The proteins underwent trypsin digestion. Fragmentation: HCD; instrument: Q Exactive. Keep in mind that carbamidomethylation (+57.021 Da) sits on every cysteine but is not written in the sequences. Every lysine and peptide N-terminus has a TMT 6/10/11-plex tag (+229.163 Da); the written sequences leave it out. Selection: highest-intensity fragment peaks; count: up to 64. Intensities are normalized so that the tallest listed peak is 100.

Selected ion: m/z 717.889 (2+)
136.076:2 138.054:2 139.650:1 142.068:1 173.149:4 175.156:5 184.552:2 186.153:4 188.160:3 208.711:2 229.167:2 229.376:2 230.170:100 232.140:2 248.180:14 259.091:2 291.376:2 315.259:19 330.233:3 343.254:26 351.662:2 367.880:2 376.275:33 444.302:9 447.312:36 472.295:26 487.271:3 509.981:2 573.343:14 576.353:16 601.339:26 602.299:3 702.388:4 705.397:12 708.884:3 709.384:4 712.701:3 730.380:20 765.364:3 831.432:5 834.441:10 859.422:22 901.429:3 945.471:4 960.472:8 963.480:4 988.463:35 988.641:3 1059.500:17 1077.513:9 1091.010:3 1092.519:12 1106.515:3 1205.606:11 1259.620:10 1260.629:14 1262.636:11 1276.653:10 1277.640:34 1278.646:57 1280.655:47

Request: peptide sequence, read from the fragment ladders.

The neutral mass of the precursor (m/z 717.889, 2+) is 1433.763 Da.

The y ladder begins at 19.018 (water plus a proton) and is read from the C-terminus:
y1 376.275: +357.257 = K(+229.16)
y2 447.312: +71.037 = A
y3 576.353: +129.041 = E
y4 705.397: +129.044 = E
y5 834.441: +129.044 = E
y6 963.480: +129.039 = E
y7 1092.519: +129.039 = E
The gap from the last y ion to the whole peptide (MH+) is 342.25, which corresponds to L/I with the terminal +229.16

In the b series, reading runs from the N-terminus and begins at a proton (1.007):
b1 343.254: +342.247 = L/I with the terminal +229.16
b2 472.295: +129.041 = E
b3 601.339: +129.044 = E
b4 730.380: +129.041 = E
b5 859.422: +129.042 = E
b6 988.463: +129.041 = E
b7 1059.500: +71.037 = A
From the end of the b ladder to the whole peptide (MH+, less water): 357.26 = K(+229.16)

The matched peptide reads LEEEEEAK and has a calculated mass of 1433.766 Da. Note that the steps do not separate L from I.

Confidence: secure, 99%
What each peak is: 230.17 cleaved tag | 259.09 internal EE | 315.26 a(1)+ | 343.25 b(1)+ | 376.28 y(1)+ | 444.30 a(2)+ | 447.31 y(2)+ | 472.30 b(2)+ | 573.34 a(3)+ | 576.35 y(3)+ | 601.34 b(3)+ | 702.39 a(4)+ | 705.40 y(4)+ | 708.88 precursor-H2O++ | 709.38 precursor-H2O++ isotope | 730.38 b(4)+ | 831.43 a(5)+ | 834.44 y(5)+ | 859.42 b(5)+ | 945.47 y(6)-H2O+ | 960.47 a(6)+ | 963.48 y(6)+ | 988.46 b(6)+ | 1059.50 b(7)+ | 1092.52 y(7)+